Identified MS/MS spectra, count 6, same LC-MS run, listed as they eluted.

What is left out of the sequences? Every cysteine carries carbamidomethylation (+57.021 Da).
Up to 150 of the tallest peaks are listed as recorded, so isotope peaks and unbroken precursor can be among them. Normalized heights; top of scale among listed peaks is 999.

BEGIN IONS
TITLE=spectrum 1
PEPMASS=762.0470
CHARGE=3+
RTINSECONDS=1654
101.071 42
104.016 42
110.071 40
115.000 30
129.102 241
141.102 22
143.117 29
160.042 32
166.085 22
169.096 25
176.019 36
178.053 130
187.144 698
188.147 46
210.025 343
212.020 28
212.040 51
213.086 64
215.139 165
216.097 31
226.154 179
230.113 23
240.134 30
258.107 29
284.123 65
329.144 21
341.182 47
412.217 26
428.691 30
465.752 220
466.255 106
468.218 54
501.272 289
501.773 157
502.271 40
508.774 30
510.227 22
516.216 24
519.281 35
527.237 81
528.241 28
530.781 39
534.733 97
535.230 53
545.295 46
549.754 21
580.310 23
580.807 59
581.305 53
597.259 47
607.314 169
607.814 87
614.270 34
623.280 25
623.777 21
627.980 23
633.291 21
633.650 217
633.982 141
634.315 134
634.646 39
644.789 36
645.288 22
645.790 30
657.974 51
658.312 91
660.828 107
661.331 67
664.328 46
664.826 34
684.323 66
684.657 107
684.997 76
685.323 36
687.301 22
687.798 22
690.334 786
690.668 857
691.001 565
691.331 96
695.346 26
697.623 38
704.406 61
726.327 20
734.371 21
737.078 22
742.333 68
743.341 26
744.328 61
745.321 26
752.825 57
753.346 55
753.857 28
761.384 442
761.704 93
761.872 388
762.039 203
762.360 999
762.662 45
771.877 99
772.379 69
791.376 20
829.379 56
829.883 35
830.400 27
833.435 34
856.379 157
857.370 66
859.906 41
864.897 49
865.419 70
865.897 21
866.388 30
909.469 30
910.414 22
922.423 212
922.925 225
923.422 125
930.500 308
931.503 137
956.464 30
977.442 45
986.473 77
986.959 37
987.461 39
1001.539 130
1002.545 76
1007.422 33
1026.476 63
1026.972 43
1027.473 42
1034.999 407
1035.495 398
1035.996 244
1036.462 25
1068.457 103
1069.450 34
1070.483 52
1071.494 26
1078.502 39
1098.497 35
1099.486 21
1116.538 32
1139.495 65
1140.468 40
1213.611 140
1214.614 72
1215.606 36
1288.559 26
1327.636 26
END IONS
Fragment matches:
- y(5), 519.28
- y(7) +GK, 704.41
- y(8) +E, 833.44
- y(9) +P, 930.50
- y(9)^2, 465.75
- y(10) +A, 1001.54
- y(10)^2, 501.27
- y(12) +PD, 1213.61
- y(12)^2, 607.31
- y(13) +N, 1327.64
- y(13)^2, 664.33
- y(15)^2 +SQ, 771.88
- y(16)^2 +D, 829.38
- y(17)^2 +A, 864.90
- y(18)^2 +D, 922.42
- y(19)^2 +K, 986.47
- y(20)^2 +P, 1035.00
- y(20)^3, 690.33
- b(2) +TI, 215.14
- b(9), 956.46
- y(17)-NH3^2, 856.38
- y(20)-NH3^2, 1026.48
- b(10)-NH3^2, 527.24
- b(12)-NH3^2, 633.29
- a(2), 187.14
- internal AP-CO, 141.10
- internal AP, 169.10
- internal PD, 213.09
- internal SQ, 216.10
- internal PK, 226.15
- internal PDA, 284.12
- internal PKD, 341.18
- internal PKDA, 412.22
- imm(Q), 101.07
- a(2)+i, 188.15
- y(9)^2+i, 466.26
- y(10)^2+i, 501.77
- y(10)^2+2i, 502.27
- y(12)^2+i, 607.81
- y(13)^2+i, 664.83
- y(20)^3+i, 690.67
- y(20)^3+2i, 691.00
- y(20)^3+3i, 691.33
- y(15)^2+i, 772.38
- y(16)^2+i, 829.88
- y(18)^2+i, 922.93
- y(18)^2+2i, 923.42
- y(9)+i, 931.50
- y(10)+i, 1002.55
- y(20)-NH3^2+i, 1026.97
- y(20)-NH3^2+2i, 1027.47
- y(20)^2+i, 1035.50
- y(20)^2+2i, 1036.00
- y(12)+i, 1214.61
Best candidate: TIPKDADSQNPDAPEGKRSSGL isolated at M+1
ID confidence: 99%
Competing matches: none found

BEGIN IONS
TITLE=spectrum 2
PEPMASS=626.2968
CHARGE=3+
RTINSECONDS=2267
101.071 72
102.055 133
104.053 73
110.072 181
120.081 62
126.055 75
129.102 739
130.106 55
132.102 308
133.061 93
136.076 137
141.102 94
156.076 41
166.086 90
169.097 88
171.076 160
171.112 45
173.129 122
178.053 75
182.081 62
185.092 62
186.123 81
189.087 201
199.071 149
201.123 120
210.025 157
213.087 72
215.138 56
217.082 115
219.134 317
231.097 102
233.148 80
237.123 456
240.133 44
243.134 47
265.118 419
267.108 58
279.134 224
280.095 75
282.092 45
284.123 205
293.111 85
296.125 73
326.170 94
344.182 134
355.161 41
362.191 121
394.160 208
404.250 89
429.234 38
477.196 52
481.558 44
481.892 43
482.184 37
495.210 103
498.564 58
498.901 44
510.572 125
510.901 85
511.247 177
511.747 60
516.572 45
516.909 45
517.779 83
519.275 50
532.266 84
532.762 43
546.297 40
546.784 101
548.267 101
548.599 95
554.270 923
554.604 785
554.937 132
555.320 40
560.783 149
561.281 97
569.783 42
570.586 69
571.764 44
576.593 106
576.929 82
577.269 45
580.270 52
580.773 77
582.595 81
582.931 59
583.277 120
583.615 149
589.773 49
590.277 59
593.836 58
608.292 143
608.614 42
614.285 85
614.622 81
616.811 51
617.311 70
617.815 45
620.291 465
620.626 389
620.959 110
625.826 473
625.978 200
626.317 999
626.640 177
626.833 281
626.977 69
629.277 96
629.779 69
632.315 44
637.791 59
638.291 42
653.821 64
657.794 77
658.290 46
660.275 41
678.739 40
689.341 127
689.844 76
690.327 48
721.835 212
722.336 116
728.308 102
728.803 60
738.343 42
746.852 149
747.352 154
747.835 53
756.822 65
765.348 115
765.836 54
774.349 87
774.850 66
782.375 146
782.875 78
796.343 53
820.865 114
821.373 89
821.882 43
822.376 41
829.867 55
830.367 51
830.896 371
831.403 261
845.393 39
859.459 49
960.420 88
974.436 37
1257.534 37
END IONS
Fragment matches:
- y(1) +L, 132.10
- y(2) +S, 219.13
- y(4) +GK, 404.25
- y(5) +N[Deamidated], 519.28
- y(7) +DM, 765.35
- y(10)^2 +AAR, 532.27
- y(11)^2 +D, 589.77
- y(12)^2 +K, 653.82
- y(13)^2 +A, 689.34
- y(14)^2 +D, 746.85
- y(15)^2 +A, 782.38
- y(16)^2 +P, 830.90
- y(16)^3, 554.27
- y(17)^3 +S, 583.28
- b(2) +ES, 217.08
- b(12)^2, 614.29
- b(15)^2 +MN[Deamidated]G, 765.84
- b(16)^2 +K, 829.87
- y(2)-H2O, 201.12
- y(6)-H2O, 632.32
- y(11)-H2O^2, 580.77
- y(14)-NH3^2, 738.34
- b(2)-H2O, 199.07
- b(3)-H2O, 296.13
- b(5)-H2O, 482.18
- b(8)-H2O, 796.34
- b(11)-NH3^2, 548.27
- b(14)-H2O^2, 728.31
- b(15)-H2O^2, 756.82
- b(16)-H2O^2, 820.87
- a(1), 102.06
- a(2), 189.09
- prec-H2O^3, 620.29
- internal PAD, 284.12
- internal PADA, 355.16
- imm(M), 104.05
- y(16)^3+i, 554.60
- y(16)^3+2i, 554.94
- y(17)^3+i, 583.62
- y(11)^2+i, 590.28
- prec-H2O^3+i, 620.63
- prec-H2O^3+2i, 620.96
- y(13)^2+i, 689.84
- y(14)^2+i, 747.35
- y(15)^2+i, 782.88
- b(16)-H2O^2+i, 821.37
- b(16)-H2O^2+2i, 821.88
- b(16)-H2O^2+3i, 822.38
- b(16)^2+i, 830.37
- y(16)^2+i, 831.40
Best candidate: ESPADAKDAARDMN[Deamidated]GKSL
ID confidence: 98%
Competing matches: none found

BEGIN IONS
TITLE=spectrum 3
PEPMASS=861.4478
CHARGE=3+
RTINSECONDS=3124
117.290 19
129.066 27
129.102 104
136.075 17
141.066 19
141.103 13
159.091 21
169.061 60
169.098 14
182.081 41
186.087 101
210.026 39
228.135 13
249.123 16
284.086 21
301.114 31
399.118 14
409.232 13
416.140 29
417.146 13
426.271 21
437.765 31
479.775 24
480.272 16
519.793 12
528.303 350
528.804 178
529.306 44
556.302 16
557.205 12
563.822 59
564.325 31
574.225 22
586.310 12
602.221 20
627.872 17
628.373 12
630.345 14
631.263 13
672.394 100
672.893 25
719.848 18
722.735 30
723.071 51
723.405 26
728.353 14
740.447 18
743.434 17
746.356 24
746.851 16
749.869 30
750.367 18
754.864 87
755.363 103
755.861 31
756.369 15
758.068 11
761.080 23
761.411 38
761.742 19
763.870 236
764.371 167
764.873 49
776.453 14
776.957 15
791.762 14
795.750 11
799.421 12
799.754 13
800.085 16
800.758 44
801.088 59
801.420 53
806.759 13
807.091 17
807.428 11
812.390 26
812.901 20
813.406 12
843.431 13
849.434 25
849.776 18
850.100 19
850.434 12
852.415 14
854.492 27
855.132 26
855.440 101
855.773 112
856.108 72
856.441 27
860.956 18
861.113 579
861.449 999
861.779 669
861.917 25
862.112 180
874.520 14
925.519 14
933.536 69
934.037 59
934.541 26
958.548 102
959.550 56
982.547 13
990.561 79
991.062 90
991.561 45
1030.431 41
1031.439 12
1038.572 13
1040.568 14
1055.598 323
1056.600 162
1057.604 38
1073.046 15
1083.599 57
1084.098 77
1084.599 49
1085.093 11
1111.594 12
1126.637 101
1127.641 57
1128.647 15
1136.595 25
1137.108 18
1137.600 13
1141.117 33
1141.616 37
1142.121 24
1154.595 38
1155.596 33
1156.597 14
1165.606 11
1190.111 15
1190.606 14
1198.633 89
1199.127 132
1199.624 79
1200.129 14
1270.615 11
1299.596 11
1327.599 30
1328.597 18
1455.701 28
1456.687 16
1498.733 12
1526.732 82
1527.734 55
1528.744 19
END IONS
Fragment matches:
- y(1) +Y, 182.08
- y(9), 958.55
- y(9)^2, 479.78
- y(10) +P, 1055.60
- y(10)^2, 528.30
- y(11) +A, 1126.64
- y(11)^2, 563.82
- y(12)^2 +K, 627.87
- y(15)^2 +PSL, 776.45
- y(18)^2 +GTR, 933.54
- y(19)^2 +N, 990.56
- y(20)^2 +W, 1083.60
- y(21)^2 +D, 1141.12
- y(21)^3, 761.08
- y(22)^2 +D, 1198.63
- y(22)^3, 799.42
- b(2) +GQ, 186.09
- b(3) +D, 301.11
- b(4) +D, 416.14
- b(5) +W, 602.22
- b(9), 1030.43
- b(12) +PSL, 1327.60
- b(13) +K, 1455.70
- b(13)^2, 728.35
- b(14) +A, 1526.73
- b(14)^2, 763.87
- b(15)^2 +P, 812.39
- b(21)^2, 1136.60
- y(10)-NH3, 1038.57
- y(10)-NH3^2, 519.79
- y(22)-NH3^2, 1190.11
- b(2)-NH3, 169.06
- b(3)-NH3, 284.09
- b(4)-NH3, 399.12
- b(14)-H2O^2, 754.86
- b(14)-NH3^2, 755.36
- b(16)-NH3^2, 852.42
- a(5), 574.23
- a(14), 1498.73
- prec-NH3^3, 855.44
- prec^3, 861.11
- internal GA, 129.07
- internal AP-CO, 141.10
- internal AP, 169.10
- internal PSLK, 426.27
- imm(Y), 136.08
- imm(W), 159.09
- b(4)+i, 417.15
- y(10)^2+i, 528.80
- y(10)^2+2i, 529.31
- y(11)^2+i, 564.33
- y(12)^2+i, 628.37
- b(14)-NH3^2+i, 755.86
- b(14)-NH3^2+2i, 756.37
- y(21)^3+i, 761.41
- y(21)^3+2i, 761.74
- b(14)^2+i, 764.37
- b(14)^2+2i, 764.87
- y(15)^2+i, 776.96
- y(22)^3+i, 799.75
- y(22)^3+2i, 800.09
- prec-NH3^3+i, 855.77
- prec-NH3^3+2i, 856.11
- prec-NH3^3+3i, 856.44
- prec^3+i, 861.45
- prec^3+2i, 861.78
- prec^3+3i, 862.11
- y(18)^2+i, 934.04
- y(18)^2+2i, 934.54
- y(9)+i, 959.55
- y(19)^2+i, 991.06
- y(19)^2+2i, 991.56
- b(9)+i, 1031.44
- y(10)+i, 1056.60
- y(10)+2i, 1057.60
- y(20)^2+i, 1084.10
- y(20)^2+2i, 1084.60
- y(20)^2+3i, 1085.09
- y(11)+i, 1127.64
- y(11)+2i, 1128.65
- y(21)^2+i, 1141.62
- y(21)^2+2i, 1142.12
- y(22)-NH3^2+i, 1190.61
- y(22)^2+i, 1199.13
- y(22)^2+2i, 1199.62
- y(22)^2+3i, 1200.13
- b(12)+i, 1328.60
- b(14)+i, 1527.73
- b(14)+2i, 1528.74
Best candidate: GQDDWNGTRPSLKAPPARPVKGAY isolated at M+1
ID confidence: 99%
Competing matches: none found

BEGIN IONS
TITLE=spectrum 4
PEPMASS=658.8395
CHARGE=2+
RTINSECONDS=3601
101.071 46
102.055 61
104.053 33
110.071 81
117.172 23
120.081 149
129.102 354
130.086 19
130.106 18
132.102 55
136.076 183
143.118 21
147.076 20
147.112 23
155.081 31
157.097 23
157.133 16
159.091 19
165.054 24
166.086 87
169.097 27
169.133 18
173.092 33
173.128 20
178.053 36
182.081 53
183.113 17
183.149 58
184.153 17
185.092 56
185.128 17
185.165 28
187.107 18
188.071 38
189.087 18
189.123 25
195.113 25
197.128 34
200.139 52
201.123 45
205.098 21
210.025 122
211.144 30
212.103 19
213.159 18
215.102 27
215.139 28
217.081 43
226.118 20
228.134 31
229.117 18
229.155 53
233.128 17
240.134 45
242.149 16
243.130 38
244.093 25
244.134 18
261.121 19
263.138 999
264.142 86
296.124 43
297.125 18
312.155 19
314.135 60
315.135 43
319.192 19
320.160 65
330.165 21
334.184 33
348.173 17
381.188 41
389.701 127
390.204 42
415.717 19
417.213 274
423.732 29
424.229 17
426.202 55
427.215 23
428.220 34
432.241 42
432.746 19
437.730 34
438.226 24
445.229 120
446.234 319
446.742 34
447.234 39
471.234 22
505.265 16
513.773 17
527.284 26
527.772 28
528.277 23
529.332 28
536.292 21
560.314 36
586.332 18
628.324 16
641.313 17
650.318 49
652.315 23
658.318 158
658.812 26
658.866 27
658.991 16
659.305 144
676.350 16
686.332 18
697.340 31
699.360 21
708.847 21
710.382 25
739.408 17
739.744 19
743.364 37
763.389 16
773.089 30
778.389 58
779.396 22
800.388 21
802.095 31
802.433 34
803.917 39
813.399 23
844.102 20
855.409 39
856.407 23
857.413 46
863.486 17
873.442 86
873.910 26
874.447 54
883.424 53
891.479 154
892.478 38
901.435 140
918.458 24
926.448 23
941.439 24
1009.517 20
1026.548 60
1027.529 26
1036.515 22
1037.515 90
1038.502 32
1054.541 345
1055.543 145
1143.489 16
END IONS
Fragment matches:
- y(1) +F, 166.09
- y(2) +P, 263.14
- y(3) +Y, 426.20
- b(2) +KA, 200.14
- b(5) +HQA, 536.29
- b(7) +NQ, 778.39
- b(7)^2, 389.70
- b(8) +L, 891.48
- b(9) +Y, 1054.54
- b(9)^2, 527.77
- b(2)-NH3, 183.11
- b(7)-NH3^2, 381.19
- b(8)-NH3^2, 437.73
- b(9)-NH3, 1037.52
- a(8), 863.49
- a(9), 1026.55
- imm(Q), 101.07
- imm(H), 110.07
- imm(F), 120.08
- imm(Y), 136.08
- y(2)+i, 264.14
- b(7)^2+i, 390.20
- b(9)^2+i, 528.28
- b(7)+i, 779.40
- b(8)+i, 892.48
- b(9)+i, 1055.54
Best candidate: KAHQANQLYPF
ID confidence: 99%
Competing matches: none found

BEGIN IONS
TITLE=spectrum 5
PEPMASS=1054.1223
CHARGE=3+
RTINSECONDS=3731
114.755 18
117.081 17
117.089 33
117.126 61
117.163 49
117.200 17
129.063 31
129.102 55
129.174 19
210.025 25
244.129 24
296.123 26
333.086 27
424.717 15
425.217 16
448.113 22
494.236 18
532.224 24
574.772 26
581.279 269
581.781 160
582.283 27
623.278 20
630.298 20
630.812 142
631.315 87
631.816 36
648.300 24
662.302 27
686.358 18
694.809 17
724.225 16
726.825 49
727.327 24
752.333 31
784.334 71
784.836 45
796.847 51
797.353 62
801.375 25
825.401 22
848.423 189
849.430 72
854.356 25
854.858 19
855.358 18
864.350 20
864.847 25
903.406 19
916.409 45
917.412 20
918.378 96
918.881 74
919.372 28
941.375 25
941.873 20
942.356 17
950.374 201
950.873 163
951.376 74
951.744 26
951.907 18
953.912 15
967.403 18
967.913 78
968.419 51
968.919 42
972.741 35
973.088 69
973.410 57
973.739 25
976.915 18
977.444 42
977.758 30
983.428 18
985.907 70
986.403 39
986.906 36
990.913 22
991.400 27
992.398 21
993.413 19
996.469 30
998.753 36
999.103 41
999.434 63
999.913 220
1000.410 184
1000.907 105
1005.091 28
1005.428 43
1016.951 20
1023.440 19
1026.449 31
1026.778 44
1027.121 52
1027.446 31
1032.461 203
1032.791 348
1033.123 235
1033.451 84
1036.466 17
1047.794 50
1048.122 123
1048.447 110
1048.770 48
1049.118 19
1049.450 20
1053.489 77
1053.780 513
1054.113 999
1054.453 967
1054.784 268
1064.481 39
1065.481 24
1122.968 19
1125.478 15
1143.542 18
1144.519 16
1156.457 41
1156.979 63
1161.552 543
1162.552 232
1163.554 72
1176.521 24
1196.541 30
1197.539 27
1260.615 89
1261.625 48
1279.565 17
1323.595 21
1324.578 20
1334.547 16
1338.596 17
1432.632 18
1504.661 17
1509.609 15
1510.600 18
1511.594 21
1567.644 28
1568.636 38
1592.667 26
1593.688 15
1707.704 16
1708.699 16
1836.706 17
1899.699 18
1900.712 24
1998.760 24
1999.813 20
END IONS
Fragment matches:
- y(4), 494.24
- y(5) +E, 623.28
- y(7) +PK, 848.42
- y(7)^2, 424.72
- y(9) +SE, 1064.48
- y(10) +P, 1161.55
- y(10)^2, 581.28
- y(11) +V, 1260.62
- y(11)^2, 630.81
- y(14) +CGD, 1592.67
- y(14)^2, 796.85
- y(15) +D, 1707.70
- y(15)^2, 854.36
- b(2) +KD, 244.13
- b(6), 686.36
- b(7) +D, 801.38
- b(8) +D, 916.41
- b(9)^2 +M[Oxidation], 532.22
- b(10) +I, 1176.52
- b(11) +F, 1323.60
- b(11)^2, 662.30
- b(12)^2 +E, 726.83
- b(13) +D, 1567.64
- b(13)^2, 784.33
- b(14)^2 +C, 864.35
- b(16)^2 +GD, 950.37
- b(17)^2 +V, 999.91
- b(20)^2 +PSE, 1156.46
- y(10)-H2O, 1143.54
- y(10)-NH3, 1144.52
- y(17)-H2O^2, 983.43
- b(16)-H2O^2, 941.38
- b(17)-H2O^2, 990.91
- b(17)-NH3^2, 991.40
- b(23)-H2O^2, 1324.58
- prec-CH4SO^3, 1032.46
- prec-H2O^3, 1047.79
- prec-NH3^3, 1048.12
- internal DCG, 333.09
- internal DCGD, 448.11
- y(7)^2+i, 425.22
- y(10)^2+i, 581.78
- y(10)^2+2i, 582.28
- y(11)^2+i, 631.32
- y(11)^2+2i, 631.82
- b(12)^2+i, 727.33
- b(13)^2+i, 784.84
- y(14)^2+i, 797.35
- y(7)+i, 849.43
- y(15)^2+i, 854.86
- y(15)^2+2i, 855.36
- b(14)^2+i, 864.85
- b(8)+i, 917.41
- b(16)-H2O^2+i, 941.87
- b(16)^2+i, 950.87
- b(16)^2+2i, 951.38
- b(17)^2+i, 1000.41
- b(17)^2+2i, 1000.91
- prec-CH4SO^3+i, 1032.79
- prec-CH4SO^3+2i, 1033.12
- prec-CH4SO^3+3i, 1033.45
- y(9)+i, 1065.48
- y(10)+i, 1162.55
- y(10)+2i, 1163.55
- y(11)+i, 1261.63
- b(13)+i, 1568.64
- y(15)+i, 1708.70
Best candidate: KDSAQRDDM[Oxidation]IFEDCGDVPSEPKERGDF isolated at M+1
ID confidence: 99%
Competing matches: none found

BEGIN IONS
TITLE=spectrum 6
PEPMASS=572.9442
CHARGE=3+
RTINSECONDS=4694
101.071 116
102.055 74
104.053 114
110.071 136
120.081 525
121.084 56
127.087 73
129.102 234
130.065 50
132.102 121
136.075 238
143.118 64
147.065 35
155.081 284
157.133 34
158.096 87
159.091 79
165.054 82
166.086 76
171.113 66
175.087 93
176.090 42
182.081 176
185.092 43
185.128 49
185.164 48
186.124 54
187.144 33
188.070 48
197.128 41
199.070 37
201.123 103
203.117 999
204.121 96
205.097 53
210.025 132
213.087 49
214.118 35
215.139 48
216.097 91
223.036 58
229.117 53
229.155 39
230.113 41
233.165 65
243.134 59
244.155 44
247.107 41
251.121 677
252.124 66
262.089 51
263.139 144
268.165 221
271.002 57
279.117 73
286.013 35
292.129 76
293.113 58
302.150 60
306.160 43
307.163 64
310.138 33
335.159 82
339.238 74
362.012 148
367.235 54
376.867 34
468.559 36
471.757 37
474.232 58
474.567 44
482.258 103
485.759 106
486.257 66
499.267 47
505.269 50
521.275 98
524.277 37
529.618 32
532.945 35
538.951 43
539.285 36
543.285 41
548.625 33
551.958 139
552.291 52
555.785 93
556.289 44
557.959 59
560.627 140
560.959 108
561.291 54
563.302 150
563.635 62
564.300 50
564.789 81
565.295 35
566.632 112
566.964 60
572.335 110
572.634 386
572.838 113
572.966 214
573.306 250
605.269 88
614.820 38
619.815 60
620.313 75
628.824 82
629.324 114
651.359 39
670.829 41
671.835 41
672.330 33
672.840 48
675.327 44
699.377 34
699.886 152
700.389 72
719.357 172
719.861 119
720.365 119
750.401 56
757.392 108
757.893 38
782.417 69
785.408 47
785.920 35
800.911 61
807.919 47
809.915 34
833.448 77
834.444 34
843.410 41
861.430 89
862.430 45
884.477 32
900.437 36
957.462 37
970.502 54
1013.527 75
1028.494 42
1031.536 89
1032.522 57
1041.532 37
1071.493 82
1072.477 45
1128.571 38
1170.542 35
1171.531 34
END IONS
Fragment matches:
- y(1) +Y, 182.08
- y(2) +Q, 310.14
- y(5) +HAS, 605.27
- y(9), 1071.49
- y(10) +V, 1170.54
- y(12)^2 +GL, 670.83
- y(13)^2 +P, 719.36
- b(2) +FM, 279.12
- b(8), 861.43
- y(2)-H2O, 292.13
- y(2)-NH3, 293.11
- b(8)-H2O, 843.41
- a(2), 251.12
- internal PGL, 268.17
- internal PGLV, 367.24
- internal PGLVD, 482.26
- imm(Q), 101.07
- imm(M), 104.05
- imm(H), 110.07
- imm(F), 120.08
- imm(Y), 136.08
- imm(F)+i, 121.08
- a(2)+i, 252.12
- y(13)^2+i, 719.86
- y(13)^2+2i, 720.37
- b(8)+i, 862.43
Best candidate: FMPGLVDTHIHASQY isolated at M+1
ID confidence: 90%
Competing matches: none found

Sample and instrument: The sample analysed here came from Homo sapiens. Sample conditions: material: prefrontal cortex, sarkosyl-insoluble filament extract; clinical group: FTLD-TDP type C; extract: sarkosyl-insoluble, chymotrypsin digest; fraction: 1. For digestion, chymotrypsin was used. The instrument in this experiment was Q Exactive Plus; ions were fragmented by HCD.